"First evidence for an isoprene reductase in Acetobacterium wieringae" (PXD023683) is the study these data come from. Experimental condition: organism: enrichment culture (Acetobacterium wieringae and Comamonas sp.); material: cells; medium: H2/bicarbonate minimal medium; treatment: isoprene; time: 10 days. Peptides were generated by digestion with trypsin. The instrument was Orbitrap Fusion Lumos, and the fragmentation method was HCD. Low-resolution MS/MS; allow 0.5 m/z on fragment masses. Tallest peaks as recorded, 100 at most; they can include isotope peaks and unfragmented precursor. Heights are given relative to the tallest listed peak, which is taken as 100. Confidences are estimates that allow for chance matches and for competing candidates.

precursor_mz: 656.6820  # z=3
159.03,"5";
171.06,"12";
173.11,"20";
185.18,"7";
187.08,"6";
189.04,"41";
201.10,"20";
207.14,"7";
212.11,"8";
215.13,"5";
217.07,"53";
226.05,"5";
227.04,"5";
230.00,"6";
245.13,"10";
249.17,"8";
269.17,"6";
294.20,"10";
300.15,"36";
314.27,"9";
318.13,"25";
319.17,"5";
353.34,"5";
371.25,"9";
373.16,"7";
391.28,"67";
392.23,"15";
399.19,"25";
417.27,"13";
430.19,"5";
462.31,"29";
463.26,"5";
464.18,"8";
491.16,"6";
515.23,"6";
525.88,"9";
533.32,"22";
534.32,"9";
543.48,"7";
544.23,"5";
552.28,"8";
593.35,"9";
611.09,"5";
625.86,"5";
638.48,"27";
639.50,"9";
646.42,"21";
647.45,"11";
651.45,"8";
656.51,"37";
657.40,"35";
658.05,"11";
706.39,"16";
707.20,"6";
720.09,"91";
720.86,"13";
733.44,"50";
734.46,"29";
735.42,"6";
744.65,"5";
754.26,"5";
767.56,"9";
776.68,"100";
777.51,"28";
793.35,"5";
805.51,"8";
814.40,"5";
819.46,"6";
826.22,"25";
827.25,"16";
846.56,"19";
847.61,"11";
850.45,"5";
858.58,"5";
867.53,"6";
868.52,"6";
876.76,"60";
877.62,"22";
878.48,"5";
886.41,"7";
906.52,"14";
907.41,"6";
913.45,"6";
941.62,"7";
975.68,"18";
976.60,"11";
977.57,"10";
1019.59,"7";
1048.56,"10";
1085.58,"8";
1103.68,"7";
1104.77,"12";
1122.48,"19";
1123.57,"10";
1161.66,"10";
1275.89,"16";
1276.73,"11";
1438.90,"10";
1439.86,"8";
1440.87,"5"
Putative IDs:
1. SETVIYGDKEISLAAPFK (99%)
PTMs: none
Calculated mass: 1967.0252 Da
Matched intensity: 60%
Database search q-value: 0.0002
Residues the ladder does not order: S1-E2, G7-D8, F17-K18
Interpreted peaks:
| m/z | ion |
|---|---|
| 189.04 | a2 |
| 217.07 | b2 |
| 294.20 | y2 |
| 300.15 | b3-H2O |
| 318.13 | b3 |
| 373.16 | y3-H2O |
| 391.28 | y3 |
| 392.23 | y3 M+1 |
| 399.19 | b4-H2O |
| 417.27 | b4 |
| 462.31 | y4 |
| 463.26 | y4 M+1 |
| 515.23 | y5-H2O |
| 533.32 | y5 |
| 534.32 | y5 M+1 |
| 543.48 | y10-H2O^2 |
| 552.28 | y10^2 |
| 638.48 | y12^2 |
| 646.42 | y6 |
| 647.45 | y6 M+1 |
| 720.09 | y13^2 |
| 733.44 | y7 |
| 734.46 | y7 M+1 |
| 767.56 | y14-H2O^2 |
| 776.68 | y14^2 |
| 826.22 | y15^2 |
| 846.56 | y8 |
| 847.61 | y8 M+1 |
| 867.53 | y16-H2O^2 |
| 876.76 | y16^2 |
| 975.68 | y9 |
| 976.60 | y9 M+1 |
| 1103.68 | y10 |
| 1122.48 | b10 |
| 1123.57 | b10 M+1 |
| 1438.90 | y13 |
| 1439.86 | y13 M+1 |